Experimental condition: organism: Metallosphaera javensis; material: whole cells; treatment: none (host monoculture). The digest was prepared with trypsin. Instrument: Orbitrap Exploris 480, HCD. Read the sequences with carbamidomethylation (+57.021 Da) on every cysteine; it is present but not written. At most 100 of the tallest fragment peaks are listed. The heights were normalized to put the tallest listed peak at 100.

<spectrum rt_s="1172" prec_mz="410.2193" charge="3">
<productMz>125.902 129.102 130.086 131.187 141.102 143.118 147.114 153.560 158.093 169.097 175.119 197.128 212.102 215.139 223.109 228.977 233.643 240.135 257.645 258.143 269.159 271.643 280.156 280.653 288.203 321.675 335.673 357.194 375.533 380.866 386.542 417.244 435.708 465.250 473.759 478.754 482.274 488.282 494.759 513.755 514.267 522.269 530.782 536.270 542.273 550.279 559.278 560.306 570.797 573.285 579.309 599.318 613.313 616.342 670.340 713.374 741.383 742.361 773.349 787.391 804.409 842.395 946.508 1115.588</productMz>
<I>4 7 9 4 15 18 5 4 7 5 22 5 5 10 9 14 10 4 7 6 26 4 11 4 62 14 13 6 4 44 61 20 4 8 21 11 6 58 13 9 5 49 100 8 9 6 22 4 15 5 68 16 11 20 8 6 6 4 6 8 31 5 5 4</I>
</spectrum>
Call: APNK(me)GMQAEIR
Confidence: 90%
Modifications: methylation on K4
Molecular formula: C51H89N17O16S
Monoisotopic mass: 1227.6394 Da
Mass error: -2.7 ppm
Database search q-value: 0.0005
Measured neutral mass: 1227.636 Da
Order taken from the database: none
Peak annotations: a2 = 141.10, y1-NH3 = 158.09, b2 = 169.10, y1 = 175.12, int PN = 212.10, y2 = 288.20, y10^3 = 386.54, y3 = 417.24, b5-NH3 = 465.25, y8^2 = 473.76, b5 = 482.27, y4 = 488.28, y9-NH3^2 = 522.27, y9^2 = 530.78, int PNK(me)GM = 542.27, y10-NH3^2 = 570.80, y10^2 = 579.31, y5-NH3 = 599.32, b6 = 613.31, y5 = 616.34, y7 = 804.41, y8 = 946.51